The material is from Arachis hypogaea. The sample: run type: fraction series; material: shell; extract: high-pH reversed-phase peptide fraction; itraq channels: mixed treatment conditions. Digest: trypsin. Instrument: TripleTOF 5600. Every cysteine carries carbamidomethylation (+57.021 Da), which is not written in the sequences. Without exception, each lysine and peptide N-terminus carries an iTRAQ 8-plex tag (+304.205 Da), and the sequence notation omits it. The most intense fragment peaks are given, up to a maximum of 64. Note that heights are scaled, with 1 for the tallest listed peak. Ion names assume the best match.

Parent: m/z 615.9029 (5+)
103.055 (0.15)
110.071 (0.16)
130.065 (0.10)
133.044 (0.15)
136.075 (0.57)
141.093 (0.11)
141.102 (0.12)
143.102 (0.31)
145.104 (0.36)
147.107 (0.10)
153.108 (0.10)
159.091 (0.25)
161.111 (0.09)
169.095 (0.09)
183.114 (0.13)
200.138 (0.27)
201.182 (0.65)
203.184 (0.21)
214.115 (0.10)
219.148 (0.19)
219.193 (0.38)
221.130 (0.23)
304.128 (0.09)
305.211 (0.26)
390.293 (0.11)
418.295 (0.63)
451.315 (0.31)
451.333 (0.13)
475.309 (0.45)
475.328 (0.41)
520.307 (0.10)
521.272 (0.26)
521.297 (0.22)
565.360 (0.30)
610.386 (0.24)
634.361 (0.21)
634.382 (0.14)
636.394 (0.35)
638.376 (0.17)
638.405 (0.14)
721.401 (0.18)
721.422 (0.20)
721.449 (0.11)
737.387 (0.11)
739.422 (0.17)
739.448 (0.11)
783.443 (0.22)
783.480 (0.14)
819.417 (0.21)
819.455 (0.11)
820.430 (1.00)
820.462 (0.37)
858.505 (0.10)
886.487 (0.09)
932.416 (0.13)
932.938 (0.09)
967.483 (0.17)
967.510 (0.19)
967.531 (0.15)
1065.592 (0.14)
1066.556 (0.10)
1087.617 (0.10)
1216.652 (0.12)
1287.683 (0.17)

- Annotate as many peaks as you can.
  451.32 y1
1087.62 y6
1216.65 y7
1287.68 y8
737.39 y9^2
932.42 y12^2
418.30 b1
475.31 b2
638.38 b3
739.42 b4
886.49 b5
819.46 y4-H2O
820.43 y4-NH3
721.42 b4-H2O
967.53 b6-H2O
390.29 a1
610.39 a3
110.07 immonium H
136.08 immonium Y
159.09 immonium W
305.21 whole tag

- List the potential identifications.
  - LGYTFVNIDDCWAELHRDDK, very strong

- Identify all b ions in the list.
  b1, b2, b3, b4 and b5.

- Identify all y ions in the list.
  y1, y6, y7, y8, y9 and y12.

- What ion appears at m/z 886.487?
  At m/z 886.487 the ion is b5, which denotes the first 5 residues (LGYTF), charge 1+.

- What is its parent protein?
  Alpha-galactosidase (Ahy_A10g050066, A0A445B8K1), residues 86 to 105 (shared; other genes: 2).